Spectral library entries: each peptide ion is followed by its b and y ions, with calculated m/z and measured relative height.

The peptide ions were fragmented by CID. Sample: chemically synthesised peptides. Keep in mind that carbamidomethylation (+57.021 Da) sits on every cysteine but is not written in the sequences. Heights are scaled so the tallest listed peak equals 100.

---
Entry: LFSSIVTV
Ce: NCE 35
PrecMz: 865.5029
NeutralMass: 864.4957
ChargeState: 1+
peakList:
  647.38: 100.0  # b6
  748.42: 87.9  # b7
  548.31: 69.9  # b5
  605.35: 49.4  # y6
  435.22: 9.6  # b4
  518.32: 7.2  # y5
  318.20: 4.8  # y3
  348.19: 4.8  # b3
  752.42: 4.8  # y7
  431.29: 3.6  # y4
  261.16: 2.4  # b2

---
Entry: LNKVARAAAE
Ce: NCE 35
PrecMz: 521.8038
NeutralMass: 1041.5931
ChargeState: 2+
peakList:
  687.38: 100.0  # y7
  588.31: 87.0  # y6
  408.24: 57.0  # y8^2
  448.28: 53.0  # b9^2
  455.30: 37.0  # b4
  815.47: 36.0  # y8
  465.26: 33.0  # y9^2
  228.13: 26.0  # b2
  412.76: 21.0  # b8^2
  824.51: 21.0  # b8
  356.23: 13.0  # b3
  895.55: 11.0  # b9
  219.10: 7.0  # y2
  377.24: 6.0  # b7^2
  753.47: 6.0  # b7
  341.72: 3.0  # b6^2
  517.27: 3.0  # y5
  682.44: 3.0  # b6
  361.17: 1.0  # y4

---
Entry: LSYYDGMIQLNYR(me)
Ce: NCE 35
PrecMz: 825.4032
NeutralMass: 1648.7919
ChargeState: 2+
peakList:
  707.38: 100.0  # y5
  1008.53: 66.0  # y8
  1123.56: 52.0  # y9
  725.35: 46.0  # y11^2
  579.32: 42.0  # y4
  466.24: 29.0  # y3
  642.28: 26.0  # b5
  943.42: 25.0  # b8
  820.47: 21.0  # y6
  1286.62: 21.0  # y10
  1184.57: 17.0  # b10
  1071.48: 16.0  # b9
  951.51: 15.0  # y7
  643.81: 14.0  # y10^2
  699.30: 14.0  # b6
  352.20: 11.0  # y2
  1461.67: 10.0  # b12
  1298.61: 9.0  # b11
  768.86: 7.0  # y12^2
  527.25: 5.0  # b4
  830.34: 5.0  # b7
  364.19: 3.0  # b3
  562.28: 3.0  # y9^2
  1449.68: 2.0  # y11

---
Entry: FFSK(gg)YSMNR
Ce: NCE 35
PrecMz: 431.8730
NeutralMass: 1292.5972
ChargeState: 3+
peakList:
  500.24: 100.0  # y7^2
  420.20: 78.0  # y3
  394.19: 45.0  # b5^2
  507.23: 44.0  # y4
  295.14: 34.0  # b2
  289.16: 16.0  # y2
  670.30: 14.0  # y5
  573.77: 13.0  # y8^2
  254.12: 11.0  # y4^2
  456.72: 9.0  # y6^2
  335.65: 8.0  # y5^2
  312.66: 7.0  # b4^2
  382.18: 5.0  # b3
  787.38: 5.0  # b5
  175.12: 4.0  # y1
  503.23: 4.0  # b7^2
  624.31: 4.0  # b4
  560.25: 3.0  # b8^2
  210.60: 2.0  # y3^2
  437.71: 2.0  # b6^2

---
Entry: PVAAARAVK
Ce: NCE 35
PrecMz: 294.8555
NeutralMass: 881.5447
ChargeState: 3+
peakList:
  343.72: 100.0  # y7^2
  393.25: 32.0  # y8^2
  197.13: 9.0  # b2
  319.19: 7.0  # b7^2
  147.11: 5.0  # y1
  368.73: 5.0  # b8^2
  308.20: 4.0  # y6^2
  237.16: 1.0  # y4^2
  283.67: 1.0  # b6^2

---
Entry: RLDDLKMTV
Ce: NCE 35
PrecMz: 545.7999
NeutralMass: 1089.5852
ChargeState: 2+
peakList:
  487.26: 100.0  # b8^2
  500.25: 92.0  # b4
  741.43: 72.0  # b6
  436.74: 49.0  # b7^2
  478.27: 44.0  # y4
  591.35: 38.0  # y5
  613.33: 28.0  # b5
  872.47: 24.0  # b7
  219.13: 21.0  # y2
  371.22: 20.0  # b6^2
  385.22: 15.0  # b3
  350.17: 11.0  # y3
  411.21: 8.0  # y7^2
  270.19: 7.0  # b2
  706.38: 6.0  # y6
  239.64: 4.0  # y4^2
  467.75: 3.0  # y8^2
  250.63: 2.0  # b4^2
  296.18: 2.0  # y5^2
  821.41: 2.0  # y7
  934.49: 1.0  # y8
  973.51: 1.0  # b8

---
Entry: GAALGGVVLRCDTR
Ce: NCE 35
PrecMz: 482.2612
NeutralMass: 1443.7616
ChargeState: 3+
peakList:
  566.80: 100.0  # y10^2
  658.86: 39.0  # y12^2
  623.34: 29.0  # y11^2
  538.29: 18.0  # y9^2
  313.19: 15.0  # b4
  200.10: 10.0  # b3
  370.21: 5.0  # b5
  276.17: 4.0  # y2
  460.24: 4.0  # y7^2
  447.78: 3.0  # b10^2
  585.31: 3.0  # b12^2
  354.17: 2.0  # y5^2
  410.71: 2.0  # y6^2
  509.78: 2.0  # y8^2
  551.22: 2.0  # y4
  526.30: 1.0  # b7
  625.37: 1.0  # b8

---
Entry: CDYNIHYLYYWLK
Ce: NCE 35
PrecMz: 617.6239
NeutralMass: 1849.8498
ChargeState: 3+
peakList:
  788.40: 100.0  # y11^2
  609.34: 47.7  # y4
  593.31: 30.8  # y8^2
  706.87: 30.8  # y10^2
  772.40: 30.8  # y5
  845.92: 29.2  # y12^2
  1048.55: 24.6  # y7
  402.16: 20.0  # b6^2
  483.69: 20.0  # b7^2
  885.49: 20.0  # y6
  649.85: 18.5  # y9^2
  553.17: 16.9  # b4
  540.23: 10.8  # b8^2
  276.06: 9.2  # b2
  803.31: 7.7  # b6
  439.13: 6.2  # b3
  446.28: 6.2  # y3
  666.26: 6.2  # b5
  796.34: 6.2  # b11^2
  260.20: 4.6  # y2
  524.78: 4.6  # y7^2
  703.30: 4.6  # b10^2
  852.88: 4.6  # b12^2
  305.17: 3.1  # y4^2
  386.71: 3.1  # y5^2
  443.25: 3.1  # y6^2
  966.38: 3.1  # b7
  1185.61: 3.1  # y8

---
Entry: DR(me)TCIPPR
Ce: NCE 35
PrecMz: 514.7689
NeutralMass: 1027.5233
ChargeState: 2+
peakList:
  457.26: 100.0  # y7^2
  660.31: 11.0  # b5
  369.22: 9.0  # y3
  743.39: 8.0  # y6
  482.31: 7.0  # y4
  286.15: 4.0  # b2
  642.34: 3.0  # y5
  175.12: 2.0  # y1
  547.23: 2.0  # b4
  272.17: 1.0  # y2
  854.42: 1.0  # b7

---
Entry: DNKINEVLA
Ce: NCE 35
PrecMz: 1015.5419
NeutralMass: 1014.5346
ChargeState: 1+
peakList:
  926.49: 100.0  # b8
  813.41: 74.0  # b7
  900.51: 44.0  # y8
  714.34: 18.0  # b6
  471.26: 13.0  # b4
  585.30: 8.0  # b5
  786.47: 8.0  # y7
  358.17: 3.0  # b3
  658.38: 1.0  # y6